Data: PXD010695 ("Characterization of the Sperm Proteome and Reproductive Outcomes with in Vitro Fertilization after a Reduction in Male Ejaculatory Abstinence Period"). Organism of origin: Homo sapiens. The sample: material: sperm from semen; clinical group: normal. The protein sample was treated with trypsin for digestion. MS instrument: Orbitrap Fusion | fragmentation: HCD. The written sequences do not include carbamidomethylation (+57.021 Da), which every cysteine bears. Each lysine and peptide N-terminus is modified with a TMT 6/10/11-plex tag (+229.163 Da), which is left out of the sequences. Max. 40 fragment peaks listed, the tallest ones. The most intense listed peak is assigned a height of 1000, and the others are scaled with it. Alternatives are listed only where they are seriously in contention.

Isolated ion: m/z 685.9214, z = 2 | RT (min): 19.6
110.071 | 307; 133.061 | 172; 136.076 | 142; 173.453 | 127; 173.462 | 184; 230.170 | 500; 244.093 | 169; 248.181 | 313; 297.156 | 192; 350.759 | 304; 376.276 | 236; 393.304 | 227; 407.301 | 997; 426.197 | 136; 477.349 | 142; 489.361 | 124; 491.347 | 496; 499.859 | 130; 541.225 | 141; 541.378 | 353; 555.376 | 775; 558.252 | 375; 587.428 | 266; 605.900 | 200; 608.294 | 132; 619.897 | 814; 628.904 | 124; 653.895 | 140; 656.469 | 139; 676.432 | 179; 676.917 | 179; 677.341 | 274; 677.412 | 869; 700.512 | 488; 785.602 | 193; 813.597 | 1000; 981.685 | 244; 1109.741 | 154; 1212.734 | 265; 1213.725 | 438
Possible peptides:
1. KLLPAQEN (almost certain)
Modified residues: only the fixed ones
Monoisotopic mass: 1369.8335 Da
Explained intensity: 57%
Cleavages seen: 6 of 7
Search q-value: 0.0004
Source protein: Mitochondrial enolase superfamily member 1 (ENOSF1, Q7L5Y1)
Neutral mass: 1369.828 Da
Interpreted peaks: 133.061 y1 | 558.252 y5 | 587.428 b1 | 700.512 b2 | 813.597 b3 | 981.685 b5 | 491.347 b5++ | 1109.741 b6 | 555.376 b6++ | 619.897 b7++ | 244.093 y2-H2O | 541.225 y5-NH3 | 785.602 a3 | 676.917 parent-H2O++ | 677.412 parent-NH3++ | 297.156 internal PAQ | 426.197 internal PAQE | 230.170 intact tag